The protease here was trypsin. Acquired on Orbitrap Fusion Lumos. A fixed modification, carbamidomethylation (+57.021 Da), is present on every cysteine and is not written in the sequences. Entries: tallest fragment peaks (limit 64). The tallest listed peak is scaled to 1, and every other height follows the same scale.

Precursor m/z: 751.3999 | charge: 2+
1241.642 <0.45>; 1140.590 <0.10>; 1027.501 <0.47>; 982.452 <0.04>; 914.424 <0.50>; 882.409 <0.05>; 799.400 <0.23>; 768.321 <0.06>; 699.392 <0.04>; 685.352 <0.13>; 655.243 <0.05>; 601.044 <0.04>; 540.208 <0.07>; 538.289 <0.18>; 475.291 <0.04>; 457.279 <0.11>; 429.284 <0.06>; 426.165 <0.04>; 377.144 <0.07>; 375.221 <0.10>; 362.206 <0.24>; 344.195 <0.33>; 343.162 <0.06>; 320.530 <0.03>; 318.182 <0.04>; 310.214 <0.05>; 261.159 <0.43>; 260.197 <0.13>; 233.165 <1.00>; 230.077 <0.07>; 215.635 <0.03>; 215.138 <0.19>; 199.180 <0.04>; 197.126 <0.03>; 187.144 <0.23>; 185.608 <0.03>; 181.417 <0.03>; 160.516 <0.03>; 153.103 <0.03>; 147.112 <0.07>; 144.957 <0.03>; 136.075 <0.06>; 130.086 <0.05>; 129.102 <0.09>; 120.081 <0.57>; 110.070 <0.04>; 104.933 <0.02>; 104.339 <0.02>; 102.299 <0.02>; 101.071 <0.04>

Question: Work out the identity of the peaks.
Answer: 147.11 is y(1), 260.20 is y(2), 375.22 is y(3), 538.29 is y(4), 685.35 is y(5), 799.40 is y(6), 914.42 is y(7), 1027.50 is y(8), 1140.59 is y(9), 1241.64 is y(10), 261.16 is b(2), 362.21 is b(3), 475.29 is b(4), 129.10 is y(1)-H2O, 130.09 is y(1)-NH3, 344.20 is b(3)-H2O, 457.28 is b(4)-H2O, 233.17 is a(2), 187.14 is int(IT-CO), 197.13 is int(IT-H2O), 215.14 is int(IT), 230.08 is int(DN), 343.16 is int(IDN), 377.14 is int(DNF), 426.17 is int(FYD), 540.21 is int(DNFY), 120.08 is F immonium, 136.08 is Y immonium

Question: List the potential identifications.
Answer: FITLIDNFYDLK
How sure: confident

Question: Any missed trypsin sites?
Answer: There are none.

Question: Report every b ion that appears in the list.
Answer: b2, b3 and b4.